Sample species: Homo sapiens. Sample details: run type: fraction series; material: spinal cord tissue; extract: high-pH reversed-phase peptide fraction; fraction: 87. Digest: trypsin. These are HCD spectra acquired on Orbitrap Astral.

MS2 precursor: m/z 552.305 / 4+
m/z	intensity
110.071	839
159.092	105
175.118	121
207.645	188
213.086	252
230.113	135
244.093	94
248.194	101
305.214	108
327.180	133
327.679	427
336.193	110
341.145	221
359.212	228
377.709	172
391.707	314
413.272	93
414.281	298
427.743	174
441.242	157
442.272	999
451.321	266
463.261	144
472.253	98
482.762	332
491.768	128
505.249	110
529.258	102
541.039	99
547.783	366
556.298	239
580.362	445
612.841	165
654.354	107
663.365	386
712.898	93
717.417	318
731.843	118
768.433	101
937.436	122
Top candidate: [TMTpro]-HPDQVTLWAHHEK[TMTpro]
ID confidence: 0.99
Modified residues: a TMTpro tag on the N-terminus and a TMTpro tag on K13
Chemical formula: C88[13C]14H154N24[15N]4O26
Intensity explained: 81%
Backbone bonds with an ion: 11 of 12
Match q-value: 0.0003
Protein match: Phospholipase D2 (PLD2, O14939)
Species: Homo sapiens
Neutral mass: 2205.191 Da
Assigned peaks:
- y1+, 451.321
- y2+, 580.362
- y3+, 717.417
- y3++, 359.212
- y4++, 427.743
- y5++, 463.261
- y6++, 556.298
- y7++, 612.841
- y8++, 663.365
- y9++, 712.898
- b1+, 442.272
- b3+, 654.354
- b3++, 327.679
- b4++, 391.707
- b5++, 441.242
- b6++, 491.768
- y6-NH3++, 547.783
- b6-H2O++, 482.762
- a1+, 414.281
- int PD, 213.086
- int DQ, 244.093
- int PDQ, 341.145
- int TLWA, 472.253
- immonium H, 110.071
- immonium W, 159.092
- cleaved tag, 305.214